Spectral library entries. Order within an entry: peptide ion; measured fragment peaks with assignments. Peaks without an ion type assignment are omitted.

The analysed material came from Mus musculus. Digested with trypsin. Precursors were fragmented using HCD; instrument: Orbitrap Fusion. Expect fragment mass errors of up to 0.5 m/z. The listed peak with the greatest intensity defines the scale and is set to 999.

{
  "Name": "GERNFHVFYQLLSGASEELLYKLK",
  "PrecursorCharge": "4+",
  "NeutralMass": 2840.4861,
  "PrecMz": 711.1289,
  "m_z": [129.12,136.10,371.39,388.24,420.64,494.41,551.59,562.06,576.06,626.10,640.04,664.44,689.12,696.59,752.98,777.51,812.48,840.38,860.65,895.17,906.52,928.32,1001.74,1122.65,1337.72],
  "rel_int": [294,182,449,134,262,265,526,234,241,239,999,300,333,712,252,206,222,169,224,154,186,204,152,166,161],
  "ion": ["y1-18","immonium Y","b6^2","y3","b7^2","b8^2","y4","y9^2","b9^2","y11^2","b10^2","y5","b18^3","b11^2","b12^2","y6","a7","b7","b15^2","b16-18^2","y7","y16^2","y17^2","y9","y12"]
}
Estimated confidence: very strong, 99%

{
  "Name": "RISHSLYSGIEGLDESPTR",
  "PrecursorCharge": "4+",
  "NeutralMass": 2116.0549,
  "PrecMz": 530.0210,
  "m_z": [129.15,136.08,175.09,187.23,291.31,373.24,429.52,460.28,501.27,650.75,704.33,705.24,1001.53],
  "rel_int": [726,438,354,306,321,810,365,763,991,493,999,417,364],
  "ion": ["a1","immonium Y","y1","y3^2","b5^2","y3","b7^2","y4","b9^2","b12^2","y6","y6 iso1","b9"]
}
Estimated confidence: very strong, 99%

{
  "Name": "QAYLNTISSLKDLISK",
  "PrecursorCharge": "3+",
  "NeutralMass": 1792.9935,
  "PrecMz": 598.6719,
  "m_z": [129.13,136.09,147.12,172.09,182.11,200.14,216.14,234.17,346.13,460.33,496.03,552.61,572.22,575.41,592.96,603.01,660.18,673.36,703.46,716.60,797.88,816.52,903.46,904.55,990.57,991.59,1103.70],
  "rel_int": [291,550,151,119,103,108,146,290,114,91,164,139,98,102,999,292,725,172,141,361,141,81,173,73,517,272,106],
  "ion": ["y1-18","immonium Y","y1","a2","b2-18","b2","y2-18","y2","b3-17","y4","y9^2","y10^2","b5-18","y5","precursor-18^3","y11^2","y12^2","b6-18","y6","y13^2","y14^2","y7","y8","y8 iso1","y9","y9 iso1","y10"]
}
Estimated confidence: very strong, 99%